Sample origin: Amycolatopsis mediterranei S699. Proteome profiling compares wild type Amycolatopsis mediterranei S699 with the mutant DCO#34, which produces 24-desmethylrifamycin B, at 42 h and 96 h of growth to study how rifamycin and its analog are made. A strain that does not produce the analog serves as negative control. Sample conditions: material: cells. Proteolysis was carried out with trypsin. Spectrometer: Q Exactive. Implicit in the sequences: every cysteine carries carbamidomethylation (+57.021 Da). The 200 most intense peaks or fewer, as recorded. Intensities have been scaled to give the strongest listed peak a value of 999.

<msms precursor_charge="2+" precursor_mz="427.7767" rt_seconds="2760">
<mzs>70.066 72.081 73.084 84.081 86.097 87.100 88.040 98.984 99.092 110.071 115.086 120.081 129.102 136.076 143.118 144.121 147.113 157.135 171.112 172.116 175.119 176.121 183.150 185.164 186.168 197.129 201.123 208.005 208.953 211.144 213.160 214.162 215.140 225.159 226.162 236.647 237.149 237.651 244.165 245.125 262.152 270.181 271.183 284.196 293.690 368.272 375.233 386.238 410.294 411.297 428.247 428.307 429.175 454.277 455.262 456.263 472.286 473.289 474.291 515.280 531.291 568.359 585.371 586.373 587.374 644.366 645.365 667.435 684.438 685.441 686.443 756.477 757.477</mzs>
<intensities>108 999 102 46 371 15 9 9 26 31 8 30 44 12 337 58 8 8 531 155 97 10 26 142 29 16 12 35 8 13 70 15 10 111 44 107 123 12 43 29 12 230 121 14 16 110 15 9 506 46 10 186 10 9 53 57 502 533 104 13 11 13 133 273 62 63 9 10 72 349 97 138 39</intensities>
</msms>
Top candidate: VAVLPLSR
Assignment confidence: near certain, 99%
Monoisotopic mass: 853.5385 Da
Mass error: +0.4 ppm
Explained intensity: 56%
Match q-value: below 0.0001
Source protein: Glycine--tRNA ligase (glyQS, A0A9R0P2W5)
Organism: Amycolatopsis mediterranei
Explained peaks:
mz,ion
175.119,y1
262.152,y2
375.233,y3
472.286,y4
236.647,y4++
585.371,y5
684.438,y6
171.112,b2
270.181,b3
245.125,y2-NH3
454.277,y4-H2O
455.262,y4-NH3
143.118,a2
183.150,LP-CO internal
185.164,VL-CO internal
201.123,LS internal
211.144,LP internal
213.160,VL internal
284.196,AVL internal
70.066,P immonium
72.081,V immonium
86.097,L/I immonium
73.084,V immonium iso1
87.100,L/I immonium iso1
144.121,a2 iso1
172.116,b2 iso1
176.121,y1 iso1
186.168,VL-CO internal iso1
214.162,VL internal iso1